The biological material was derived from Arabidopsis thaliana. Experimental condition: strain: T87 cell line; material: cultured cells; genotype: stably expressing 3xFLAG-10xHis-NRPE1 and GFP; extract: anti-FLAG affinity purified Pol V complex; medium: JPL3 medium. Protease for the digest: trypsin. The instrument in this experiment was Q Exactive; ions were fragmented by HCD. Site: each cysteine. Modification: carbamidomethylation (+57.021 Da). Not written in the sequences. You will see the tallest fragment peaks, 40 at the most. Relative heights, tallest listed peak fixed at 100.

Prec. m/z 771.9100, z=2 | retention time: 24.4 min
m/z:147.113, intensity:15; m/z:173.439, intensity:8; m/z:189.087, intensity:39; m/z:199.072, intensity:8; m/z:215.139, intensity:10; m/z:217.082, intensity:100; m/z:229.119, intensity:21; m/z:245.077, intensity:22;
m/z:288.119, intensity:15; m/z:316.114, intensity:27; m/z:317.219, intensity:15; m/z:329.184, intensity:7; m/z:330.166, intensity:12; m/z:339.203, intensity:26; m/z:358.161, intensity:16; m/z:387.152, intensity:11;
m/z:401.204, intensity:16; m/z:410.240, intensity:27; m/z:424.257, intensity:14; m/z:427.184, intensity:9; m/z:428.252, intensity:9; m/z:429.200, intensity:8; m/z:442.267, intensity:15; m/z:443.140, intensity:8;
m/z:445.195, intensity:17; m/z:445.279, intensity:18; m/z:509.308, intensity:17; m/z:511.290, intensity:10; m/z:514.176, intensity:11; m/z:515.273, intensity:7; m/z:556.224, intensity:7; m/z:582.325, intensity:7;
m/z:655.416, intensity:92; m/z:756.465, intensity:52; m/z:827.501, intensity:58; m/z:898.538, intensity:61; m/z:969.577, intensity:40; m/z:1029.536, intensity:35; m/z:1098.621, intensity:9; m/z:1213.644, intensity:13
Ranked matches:
1. SEIDEAAATPLQAVK 99%
Formula: C66H111N17O25
Theoretical neutral mass: 1541.7937 Da
Error: +7.6 ppm
Bond coverage: 11 of 14
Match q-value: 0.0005
Protein: Coatomer subunit epsilon-1 (At1g30630, Q9SA78)
Neutral mass: 1541.805 Da
Cleavage: one end was not made by the enzyme
Peak labels:
147.11 → y1+
189.09 → a2+
199.07 → b2-H2O+
217.08 → b2+
229.12 → internal-ID
245.08 → internal-DE
316.11 → internal-DEA
317.22 → y3+
330.17 → b3+
339.20 → internal-PLQ
358.16 → internal-EID
387.15 → internal-DEAA
410.24 → internal-PLQA
427.18 → b4-H2O+
428.25 → y4-NH3+
429.20 → internal-IDEA
445.20 → b4+
445.28 → y4+
509.31 → internal-PLQAV
556.22 → b5-H2O+
655.42 → y6+
756.47 → y7+
827.50 → y8+
898.54 → y9+
969.58 → y10+
1098.62 → y11+
1213.64 → y12+